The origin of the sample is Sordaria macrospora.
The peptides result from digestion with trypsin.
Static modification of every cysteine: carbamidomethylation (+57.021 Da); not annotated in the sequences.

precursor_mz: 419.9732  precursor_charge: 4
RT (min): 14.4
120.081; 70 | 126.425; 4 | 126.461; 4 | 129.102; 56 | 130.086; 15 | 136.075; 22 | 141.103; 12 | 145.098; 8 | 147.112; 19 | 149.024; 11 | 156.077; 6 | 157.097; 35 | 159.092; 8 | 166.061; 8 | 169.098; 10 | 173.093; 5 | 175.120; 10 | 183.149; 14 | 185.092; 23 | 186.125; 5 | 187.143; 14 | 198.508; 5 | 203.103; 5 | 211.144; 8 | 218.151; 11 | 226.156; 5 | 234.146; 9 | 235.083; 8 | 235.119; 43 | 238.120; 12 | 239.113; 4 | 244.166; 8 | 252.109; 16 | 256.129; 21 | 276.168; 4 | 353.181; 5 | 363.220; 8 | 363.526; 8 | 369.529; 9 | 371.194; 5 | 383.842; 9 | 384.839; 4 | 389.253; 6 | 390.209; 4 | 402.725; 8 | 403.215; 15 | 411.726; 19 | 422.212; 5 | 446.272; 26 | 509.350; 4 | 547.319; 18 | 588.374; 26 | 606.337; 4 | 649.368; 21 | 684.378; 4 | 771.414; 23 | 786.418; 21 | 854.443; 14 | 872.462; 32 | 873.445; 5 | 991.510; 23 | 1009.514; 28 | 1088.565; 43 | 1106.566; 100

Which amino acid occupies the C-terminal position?
Arginine (R).

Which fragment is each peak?
175.120 y1 +R | 276.168 y2 +T | 389.253 y3 +L | 446.272 y4 +G | 547.319 y5 +T | 684.378 y6 +H | 771.414 y7 +S | 872.462 y8 +T | 1009.514 y9 +H | 1106.566 y10 +P | 369.529 y10³⁺ | 185.092 b2 +SP | 256.129 b3 +A | 403.215 b8²⁺ | 186.125 y3-H2O²⁺ | 854.443 y8-H2O | 991.510 y9-H2O | 1088.565 y10-H2O | 786.418 y15-H2O²⁺ | 238.120 b3-H2O | 157.097 a2 | 141.103 internal-PA-CO | 145.098 internal-AT-CO | 169.098 internal-PA | 173.093 internal-AT | 183.149 internal-IP-CO | 203.103 internal-TT | 211.144 internal-IP | 235.119 internal-PH | 239.113 internal-HT | 371.194 internal-PATT

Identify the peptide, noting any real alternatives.
1) SPATTIPHTSHTGLTR (very high)

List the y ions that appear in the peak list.
y1, y2, y3, y4, y5, y6, y7, y8, y9 and y10.

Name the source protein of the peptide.
DUF7082 domain-containing protein (SMACR_07309, A0A8S8ZIX4), residues 356 to 371.

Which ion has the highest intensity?
m/z 1106.566 is labelled y10, which refers to the last 10 residues (PHTSHTGLTR), charge 1+.